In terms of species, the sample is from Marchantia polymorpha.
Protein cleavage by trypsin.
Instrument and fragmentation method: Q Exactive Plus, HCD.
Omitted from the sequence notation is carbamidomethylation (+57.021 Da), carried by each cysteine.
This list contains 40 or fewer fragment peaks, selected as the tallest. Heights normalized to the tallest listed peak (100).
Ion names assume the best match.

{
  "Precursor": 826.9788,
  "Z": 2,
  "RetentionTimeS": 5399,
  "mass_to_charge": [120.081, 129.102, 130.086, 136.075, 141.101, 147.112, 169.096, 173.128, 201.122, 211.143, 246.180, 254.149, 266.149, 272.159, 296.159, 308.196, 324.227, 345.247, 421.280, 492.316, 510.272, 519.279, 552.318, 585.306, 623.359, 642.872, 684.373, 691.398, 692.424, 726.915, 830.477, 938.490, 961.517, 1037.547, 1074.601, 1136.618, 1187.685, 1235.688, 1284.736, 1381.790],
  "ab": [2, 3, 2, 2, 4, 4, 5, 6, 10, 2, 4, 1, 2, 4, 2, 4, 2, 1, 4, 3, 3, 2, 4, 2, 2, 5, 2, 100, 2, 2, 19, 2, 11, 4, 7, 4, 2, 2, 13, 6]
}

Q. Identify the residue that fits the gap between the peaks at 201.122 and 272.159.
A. The spacing of 71.037 matches alanine (A), whose residue mass is 71.037.

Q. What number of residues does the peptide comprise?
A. Residue count: 16.

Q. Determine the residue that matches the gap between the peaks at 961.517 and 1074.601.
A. They sit 113.084 apart, and that matches leucine or isoleucine (L/I) (residue mass 113.084).

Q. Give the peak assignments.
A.
- y1-H2O, 129.102
- y1-NH3, 130.086
- AP-CO internal, 141.101
- y1, 147.112
- AP internal, 169.096
- a2, 173.128
- b2, 201.122
- PL internal, 211.143
- y2, 246.180
- b3-H2O, 254.149
- APP internal, 266.149
- b3, 272.159
- PPL internal, 308.196
- PLL internal, 324.227
- y3, 345.247
- PPLL internal, 421.280
- PPLLM internal, 552.318
- PGMTVV internal, 585.306
- y12++, 642.872
- y13++, 691.398
- y14++, 726.915
- y8, 830.477
- y9, 961.517
- y10, 1074.601
- y11, 1187.685
- y12, 1284.736
- y13, 1381.790

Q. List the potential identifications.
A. TVAPPLLMPGMTVVVK
ID confidence: 0.99

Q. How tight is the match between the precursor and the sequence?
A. Taking 826.9775 as the calculated m/z, the error equals +1.5 ppm.

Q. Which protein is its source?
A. Uncharacterized protein (AXG93_1420s1060, A0A176VXY1), residues 172 to 187; it is shared, with other genes numbering 1.

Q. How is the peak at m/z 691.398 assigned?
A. At m/z 691.398: y13++, corresponding to the last 13 residues (PPLLMPGMTVVVK), charge 2+.

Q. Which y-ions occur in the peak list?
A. y1, y2, y3, y8, y9, y10, y11, y12, y13 and y14.